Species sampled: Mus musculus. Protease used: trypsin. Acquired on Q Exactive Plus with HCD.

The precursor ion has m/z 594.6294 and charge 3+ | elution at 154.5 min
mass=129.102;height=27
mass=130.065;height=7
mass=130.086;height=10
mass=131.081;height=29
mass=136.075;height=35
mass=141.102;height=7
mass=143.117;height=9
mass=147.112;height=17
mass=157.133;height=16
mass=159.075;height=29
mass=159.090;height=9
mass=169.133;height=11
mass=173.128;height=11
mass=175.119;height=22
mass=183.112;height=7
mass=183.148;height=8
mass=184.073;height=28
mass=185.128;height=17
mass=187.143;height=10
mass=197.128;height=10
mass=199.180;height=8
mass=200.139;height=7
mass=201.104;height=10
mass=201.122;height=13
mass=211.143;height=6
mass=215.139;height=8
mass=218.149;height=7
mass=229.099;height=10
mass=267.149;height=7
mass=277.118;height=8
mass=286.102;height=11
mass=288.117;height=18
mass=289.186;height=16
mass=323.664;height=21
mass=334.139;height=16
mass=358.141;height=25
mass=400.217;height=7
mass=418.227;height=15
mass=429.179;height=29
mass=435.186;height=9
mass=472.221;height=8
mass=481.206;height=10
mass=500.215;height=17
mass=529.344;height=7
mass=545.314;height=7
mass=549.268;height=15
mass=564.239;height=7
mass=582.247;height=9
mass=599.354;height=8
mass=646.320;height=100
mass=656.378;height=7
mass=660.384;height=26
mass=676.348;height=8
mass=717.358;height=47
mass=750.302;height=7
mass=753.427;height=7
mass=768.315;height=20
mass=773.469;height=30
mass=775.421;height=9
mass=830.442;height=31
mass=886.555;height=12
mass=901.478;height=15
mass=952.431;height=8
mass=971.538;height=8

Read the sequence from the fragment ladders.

For precursor m/z 594.6294 and charge 3+: neutral mass 1780.866 Da.

y ions: C-terminus first, starting mass water plus a proton (19.018):
y1 147.112: +128.094 = K
y2 218.149: +71.037 = A
y3 289.186: +71.037 = A
y4 418.227: +129.041 = E
y5 549.268: +131.041 = M
y6 646.320: +97.052 = P
y7 717.358: +71.038 = A
y8 830.442: +113.084 = L/I
y9 901.478: +71.036 = A
End of the y ladder to MH+: 880.40 = a stretch that the mass alone does not identify

The b-ion series, read from the N-terminus, with a start of 1.007 (one proton):
b2 159.075: +158.068 = a gap consistent with A + S, or G + T
b3 288.117: +129.042 = E
b4 435.186: +147.069 = F
b5 582.247: +147.061 = F
b? 768.315: +186.068 = a gap consistent with W, or A + D, or E + G
b? 952.431: +184.116 = a gap consistent with A + L/I

Joining the ladders at b 768.315 and y 901.478: 113.09 = L/I

Together the steps give {158.068}EFF{186.068}LALAPMEAAK, with each open stretch written as its mass. L stands for leucine or isoleucine, which have the same mass.

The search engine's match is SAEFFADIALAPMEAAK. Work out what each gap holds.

The gap of 158.068 is SA, calculated 158.069.
The gap of 186.068 is AD, calculated 186.064.
Peptide mass: 1780.871 Da (calculated).

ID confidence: 99%
Identified fragments: [(129.102, "y1-H2O"), (130.086, "y1-NH3"), (131.081, "a2"), (147.112, "y1"), (157.133, "internal-IA-CO"), (159.075, "b2"), (185.128, "internal-IA"), (200.139, "y2-H2O"), (201.104, "y4-NH3²⁺"), (201.122, "y2-NH3"), (218.149, "y2"), (229.099, "internal-PM"), (277.118, "internal-EF"), (288.117, "b3"), (289.186, "y3"), (323.664, "y6²⁺"), (334.139, "internal-FAD"), (358.141, "internal-PME"), (400.217, "y4-H2O"), (418.227, "y4"), (429.179, "internal-APME"), (435.186, "b4"), (481.206, "internal-FFAD"), (500.215, "internal-PMEAA"), (549.268, "y5"), (564.239, "b5-H2O"), (582.247, "b5"), (646.320, "y6"), (717.358, "y7"), (750.302, "b7-H2O"), (768.315, "b7"), (830.442, "y8"), (901.478, "y9"), (952.431, "b9")]